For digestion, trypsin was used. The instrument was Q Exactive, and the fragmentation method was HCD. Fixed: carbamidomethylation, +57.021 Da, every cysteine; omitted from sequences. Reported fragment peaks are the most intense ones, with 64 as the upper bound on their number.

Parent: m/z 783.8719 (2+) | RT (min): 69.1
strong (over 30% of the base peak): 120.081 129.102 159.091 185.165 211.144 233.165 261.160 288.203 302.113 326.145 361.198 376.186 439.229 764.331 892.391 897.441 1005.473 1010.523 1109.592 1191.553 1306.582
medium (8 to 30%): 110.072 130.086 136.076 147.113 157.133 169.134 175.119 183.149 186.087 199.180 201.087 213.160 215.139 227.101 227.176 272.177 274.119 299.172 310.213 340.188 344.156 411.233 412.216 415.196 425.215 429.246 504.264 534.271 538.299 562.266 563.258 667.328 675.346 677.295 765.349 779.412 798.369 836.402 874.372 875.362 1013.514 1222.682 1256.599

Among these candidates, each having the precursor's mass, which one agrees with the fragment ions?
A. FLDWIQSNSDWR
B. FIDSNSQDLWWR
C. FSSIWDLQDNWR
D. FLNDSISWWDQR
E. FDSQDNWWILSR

A - FLDWIQSNSDWR.

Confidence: firm, 99%
Peak labels: imm. F 120.081, imm. W 159.091, y1 175.119, a2 233.165, b2 261.160, internal-DW-CO 274.119, internal-DW 302.113, y2 361.198, b3 376.186, internal-LDW 415.196, a4 534.271, b4 562.266, y4 563.258, b5 675.346, y5 677.295, y6 764.331, y7-H2O 874.372, y7-NH3 875.362, y7 892.391, y8 1005.473, y9 1191.553, y10 1306.582